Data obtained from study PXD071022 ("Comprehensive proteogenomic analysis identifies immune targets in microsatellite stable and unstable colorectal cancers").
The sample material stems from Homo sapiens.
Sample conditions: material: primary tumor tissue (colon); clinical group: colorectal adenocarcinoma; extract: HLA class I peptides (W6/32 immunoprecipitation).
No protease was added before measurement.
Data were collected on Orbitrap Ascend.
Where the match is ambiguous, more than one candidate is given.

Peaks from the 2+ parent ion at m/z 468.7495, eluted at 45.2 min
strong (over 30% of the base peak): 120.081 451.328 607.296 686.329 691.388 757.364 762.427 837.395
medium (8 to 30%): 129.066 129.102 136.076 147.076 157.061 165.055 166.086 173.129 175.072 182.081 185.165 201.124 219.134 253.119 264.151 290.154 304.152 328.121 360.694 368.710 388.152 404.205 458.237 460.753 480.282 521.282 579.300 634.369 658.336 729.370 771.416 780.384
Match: SSAGIRQAF
Assignment confidence: 0.99
Other possibilities: none close
Formula: C40H65N13O13 | Calculated mass: 935.4825 Da | Error: +2.1 ppm | Cleavages seen: 5 of 8 | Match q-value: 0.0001 | Source protein: Dipeptidase 1 (DPEP1, P16444) | Taxon: Homo sapiens | Precursor neutral mass: 935.484 Da | Residues the ladder does not order: R6-A8
Fragment annotation: {"immonium F": 120.081, "a2": 147.076, "b2-H2O": 157.061, "y1": 166.086, "b2": 175.072, "y4": 521.282, "y5": 634.369, "y6": 691.388, "y7": 762.427, "b8": 771.416}